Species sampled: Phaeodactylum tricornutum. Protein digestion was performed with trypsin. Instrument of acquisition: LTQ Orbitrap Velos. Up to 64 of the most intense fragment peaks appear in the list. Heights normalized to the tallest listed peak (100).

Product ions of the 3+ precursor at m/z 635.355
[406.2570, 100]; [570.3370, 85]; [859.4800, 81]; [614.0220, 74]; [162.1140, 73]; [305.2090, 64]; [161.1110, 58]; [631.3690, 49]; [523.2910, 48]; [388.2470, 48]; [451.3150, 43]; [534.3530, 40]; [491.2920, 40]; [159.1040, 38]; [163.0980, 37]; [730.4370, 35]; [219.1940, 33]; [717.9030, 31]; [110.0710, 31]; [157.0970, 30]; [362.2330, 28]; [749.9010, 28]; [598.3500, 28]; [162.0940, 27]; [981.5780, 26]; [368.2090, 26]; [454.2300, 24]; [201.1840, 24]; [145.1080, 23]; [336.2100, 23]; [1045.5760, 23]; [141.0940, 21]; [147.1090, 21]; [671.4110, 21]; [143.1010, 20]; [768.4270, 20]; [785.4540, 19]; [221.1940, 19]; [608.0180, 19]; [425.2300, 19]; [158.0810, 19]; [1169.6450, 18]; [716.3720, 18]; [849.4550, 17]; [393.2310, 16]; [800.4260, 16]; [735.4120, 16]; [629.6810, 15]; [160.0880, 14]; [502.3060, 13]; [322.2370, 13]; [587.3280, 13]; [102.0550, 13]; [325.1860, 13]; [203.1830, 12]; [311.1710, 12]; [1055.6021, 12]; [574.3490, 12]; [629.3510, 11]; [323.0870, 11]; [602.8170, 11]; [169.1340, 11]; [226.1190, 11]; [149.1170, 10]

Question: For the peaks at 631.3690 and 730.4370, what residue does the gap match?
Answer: The difference is 99.0680, which corresponds to valine (V), residue mass 99.0684.

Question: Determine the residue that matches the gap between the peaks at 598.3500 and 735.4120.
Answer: Delta = 137.0620; match: histidine (H) (residue mass 137.0589).

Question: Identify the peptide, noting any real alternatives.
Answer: (+304.21)-TPAGVEPVNHM(+15.99)K(+304.21)
Match probability: 99%

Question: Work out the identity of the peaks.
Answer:
ion	m/z
y1	451.32
y2	598.35
y3	735.41
y3++	368.21
y4	849.46
y4++	425.23
y6	1045.58
y6++	523.29
y11++	749.90
b1	406.26
b3	574.35
b4	631.37
b5	730.44
b6	859.48
b8	1055.60
b9	1169.65
y2-CH4SO	534.35
y3-CH4SO	671.41
y3-CH4SO++	336.21
y4-CH4SO	785.45
y4-CH4SO++	393.23
y6-CH4SO	981.58
y6-CH4SO++	491.29
y11-CH4SO++	717.90
prec-CH4SO+++	614.02
prec-H2O+++	629.35
prec-NH3+++	629.68
internal-PAG	226.12
internal-PVN	311.17
internal-PAGV	325.19
internal-PAGVE	454.23
Imm-E	102.06
Imm-H	110.07

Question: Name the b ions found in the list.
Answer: b1, b3, b4, b5, b6, b8 and b9.

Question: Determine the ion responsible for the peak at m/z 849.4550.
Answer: The peak at m/z 849.4550 comes from y4, that is, the last 4 residues (NHMK), charge 1+.